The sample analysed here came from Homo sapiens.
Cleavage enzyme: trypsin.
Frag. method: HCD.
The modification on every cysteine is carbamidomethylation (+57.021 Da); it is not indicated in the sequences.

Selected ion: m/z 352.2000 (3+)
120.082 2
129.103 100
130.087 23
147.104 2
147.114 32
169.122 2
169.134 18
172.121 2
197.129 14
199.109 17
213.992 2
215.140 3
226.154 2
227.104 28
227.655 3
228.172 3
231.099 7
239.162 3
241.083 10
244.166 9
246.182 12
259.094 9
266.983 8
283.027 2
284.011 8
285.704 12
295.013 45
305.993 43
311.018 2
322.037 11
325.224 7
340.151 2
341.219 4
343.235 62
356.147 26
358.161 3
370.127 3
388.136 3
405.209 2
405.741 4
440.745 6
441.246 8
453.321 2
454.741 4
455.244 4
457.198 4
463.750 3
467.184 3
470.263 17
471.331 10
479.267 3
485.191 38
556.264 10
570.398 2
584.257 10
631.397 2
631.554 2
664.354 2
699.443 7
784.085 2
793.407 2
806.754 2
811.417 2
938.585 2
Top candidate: PEEEVKPVK
Conf.: confident
Modifications: none | Chemical formula: C47H79N11O16 | Share of listed intensity explained: 75% | Protein: BRO1 domain-containing protein BROX (BROX, Q5VW32) | Position in protein: 388-396 | Taxon: Homo sapiens | Residues whose order the peaks leave open: none
Peak identities: y(1)-H2O at 129.103, y(1)-NH3 at 130.087, y(1) at 147.114, PV-CO internal at 169.134, y(3)++ at 172.121, PV internal at 197.129, a(2) at 199.109, KP internal at 226.154, b(2) at 227.104, y(4)-NH3++ at 227.655, y(2)-H2O at 228.172, EE-CO internal at 231.099, EE-H2O internal at 241.083, y(2) at 246.182, EE internal at 259.094, y(5)++ at 285.704, y(3)-H2O at 325.224, EEV-H2O internal at 340.151, y(6)-H2O++ at 341.219, y(3) at 343.235, b(3) at 356.147, EEV internal at 358.161, EEE-H2O internal at 370.127, EEE internal at 388.136, b(7)++ at 405.209, y(7)-H2O++ at 405.741, y(4)-H2O at 453.321, b(8)++ at 454.741, b(8)++ M+1 at 455.244, a(4) at 457.198, b(4)-H2O at 467.184, y(8)-H2O++ at 470.263, y(4) at 471.331, y(8)++ at 479.267, b(4) at 485.191, a(5) at 556.264, y(5) at 570.398, b(5) at 584.257, y(6) at 699.443